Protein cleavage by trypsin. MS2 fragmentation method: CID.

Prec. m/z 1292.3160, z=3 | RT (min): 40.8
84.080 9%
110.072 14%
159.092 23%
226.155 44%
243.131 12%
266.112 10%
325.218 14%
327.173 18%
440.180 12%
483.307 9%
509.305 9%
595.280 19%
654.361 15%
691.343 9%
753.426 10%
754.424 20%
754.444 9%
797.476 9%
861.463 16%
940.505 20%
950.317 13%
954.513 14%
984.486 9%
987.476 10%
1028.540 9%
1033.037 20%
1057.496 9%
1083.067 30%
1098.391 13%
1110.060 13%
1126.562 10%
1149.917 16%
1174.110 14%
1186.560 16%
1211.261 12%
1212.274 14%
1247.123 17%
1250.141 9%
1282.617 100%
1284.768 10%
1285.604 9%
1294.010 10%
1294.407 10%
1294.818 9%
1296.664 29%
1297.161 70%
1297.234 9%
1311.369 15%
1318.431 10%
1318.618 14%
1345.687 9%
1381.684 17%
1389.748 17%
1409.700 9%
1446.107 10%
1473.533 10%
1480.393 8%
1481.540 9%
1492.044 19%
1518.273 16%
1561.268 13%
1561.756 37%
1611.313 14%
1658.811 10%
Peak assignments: Imm-K-NH3 84.080, Imm-W 159.092, b2 243.131, FYE internal 440.180, PKVPS internal 509.305, y5 595.280, b5 654.361, y13²⁺ 691.343, b6 753.426, b15²⁺ 861.463, b16²⁺ 954.513, y17²⁺ 984.486, y9 1057.496, b19²⁺ 1174.110, y12 1282.617, b21²⁺ 1297.161, b22²⁺ 1345.687, y13 1381.684, b24²⁺ 1409.700, y27²⁺ 1561.756, y28²⁺ 1611.313
First choice: LEWPKVPSN[+0.9840]VRSVVEWFYEFVPGAAFMLGFSER
Certainty: likely, 65%
Not ruled out: none found
Neutral mass: 3873.926 Da